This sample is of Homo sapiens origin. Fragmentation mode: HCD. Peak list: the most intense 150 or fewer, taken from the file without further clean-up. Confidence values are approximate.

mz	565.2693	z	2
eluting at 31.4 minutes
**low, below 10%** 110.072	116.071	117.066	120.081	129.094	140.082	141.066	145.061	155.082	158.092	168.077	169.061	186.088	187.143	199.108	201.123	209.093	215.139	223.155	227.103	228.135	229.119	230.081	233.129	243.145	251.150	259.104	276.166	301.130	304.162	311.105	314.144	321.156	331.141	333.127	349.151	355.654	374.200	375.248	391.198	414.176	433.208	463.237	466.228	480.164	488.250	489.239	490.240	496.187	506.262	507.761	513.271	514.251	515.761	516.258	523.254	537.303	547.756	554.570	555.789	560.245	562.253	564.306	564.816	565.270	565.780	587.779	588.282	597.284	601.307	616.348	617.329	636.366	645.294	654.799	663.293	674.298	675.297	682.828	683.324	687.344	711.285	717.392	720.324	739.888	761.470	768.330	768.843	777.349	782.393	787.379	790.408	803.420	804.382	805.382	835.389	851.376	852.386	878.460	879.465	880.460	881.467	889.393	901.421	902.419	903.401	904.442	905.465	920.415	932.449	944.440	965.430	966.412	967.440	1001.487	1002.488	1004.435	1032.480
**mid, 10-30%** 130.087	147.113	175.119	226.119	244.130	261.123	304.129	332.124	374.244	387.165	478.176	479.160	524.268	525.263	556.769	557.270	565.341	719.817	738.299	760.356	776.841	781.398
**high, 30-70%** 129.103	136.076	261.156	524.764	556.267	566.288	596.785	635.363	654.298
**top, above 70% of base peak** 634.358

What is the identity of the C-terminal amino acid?
It is lysine (K).

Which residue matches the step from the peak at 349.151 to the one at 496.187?
A gap of 147.036 fits methionine (M) with oxidation, residue mass 147.035.

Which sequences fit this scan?
QGYM[Oxidation]PYLNK 99%

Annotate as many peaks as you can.
y1-H2O = 129.10 | y1-NH3 = 130.09 | immonium Y = 136.08 | y1 = 147.11 | a2 = 158.09 | b2-H2O = 168.08 | b2-NH3 = 169.06 | b2 = 186.09 | internal LN = 228.14 | internal PY-CO = 233.13 | y2-H2O = 243.15 | y2-NH3 = 244.13 | internal PY = 261.12 | y2 = 261.16 | internal YM[Oxidation] = 311.11 | a3 = 321.16 | b3-H2O = 331.14 | b3-NH3 = 332.12 | b3-NH3 M+1 = 333.13 | b3 = 349.15 | y3 = 374.24 | y3 M+1 = 375.25 | y6²⁺ = 391.20 | b4-H2O = 478.18 | b4-NH3 = 479.16 | b4-NH3 M+1 = 480.16 | internal PYLN = 488.25 | b4 = 496.19 | y4 = 537.30 | prec-H2O²⁺ = 556.27 | prec-H2O²⁺ M+1 = 556.77 | prec-H2O²⁺ M+2 = 557.27 | prec²⁺ = 565.27 | y5-NH3 = 617.33 | y5 = 634.36 | y5 M+1 = 635.36 | y5 M+2 = 636.37 | y6-CH4SO = 717.39 | b6-H2O = 738.30 | y6 = 781.40 | b7-H2O = 851.38 | b7-H2O M+1 = 852.39 | y7-CH4SO = 880.46 | y7-CH4SO M+1 = 881.47 | b8-H2O = 965.43 | b8-NH3 = 966.41 | y8 = 1001.49 | y8 M+1 = 1002.49

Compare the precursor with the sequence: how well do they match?
Theory gives m/z 565.2710; the error is then -2.9 ppm.

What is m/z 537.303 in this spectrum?
Ion: y4. m/z: 537.303. Corresponds to the last 4 residues (YLNK), charge 1+.